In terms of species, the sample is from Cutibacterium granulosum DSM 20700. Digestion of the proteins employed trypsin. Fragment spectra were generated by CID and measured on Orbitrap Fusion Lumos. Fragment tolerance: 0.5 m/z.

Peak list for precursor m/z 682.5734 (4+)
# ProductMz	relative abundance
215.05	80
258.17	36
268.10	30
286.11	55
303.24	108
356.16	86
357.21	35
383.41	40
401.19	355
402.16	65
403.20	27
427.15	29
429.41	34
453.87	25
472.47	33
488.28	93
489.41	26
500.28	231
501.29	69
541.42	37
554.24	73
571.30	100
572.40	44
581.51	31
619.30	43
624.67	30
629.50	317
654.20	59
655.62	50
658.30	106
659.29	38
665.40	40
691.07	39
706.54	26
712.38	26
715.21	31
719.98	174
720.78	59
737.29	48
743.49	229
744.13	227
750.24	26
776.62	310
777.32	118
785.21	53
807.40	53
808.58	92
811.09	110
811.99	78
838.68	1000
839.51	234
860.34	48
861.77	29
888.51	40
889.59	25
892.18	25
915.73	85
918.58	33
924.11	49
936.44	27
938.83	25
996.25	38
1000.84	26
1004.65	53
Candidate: DVWVASGHVGVFNDPLTEC[Carbamidomethyl]LSC[Carbamidomethyl]HK
Reliability: high
Alternative assignments: n/a
Mods: carbamidomethylation on C19 and carbamidomethylation on C22 | Molecular formula: C119H179N33O37S2 | Monoisotopic mass: 2726.2581 Da | Backbone bonds with an ion: 7 of 23 | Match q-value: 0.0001 | Order not shown by the fragments: D1-V2, G7-V11, N13-K24
Labelled peaks:
y22^3+ or b16-H2O^2+ 838.68
b3 401.19
y21^3+ 776.62
b4 500.28
y20^3+ 743.49
y19^3+ 719.98
y13^2+ 811.09
b6 658.30
b5 571.30
b2 215.05
b4 M+1 501.29
b3 M+1 402.16
y12^2+ 737.29
b5 M+1 572.40
b6 M+1 659.29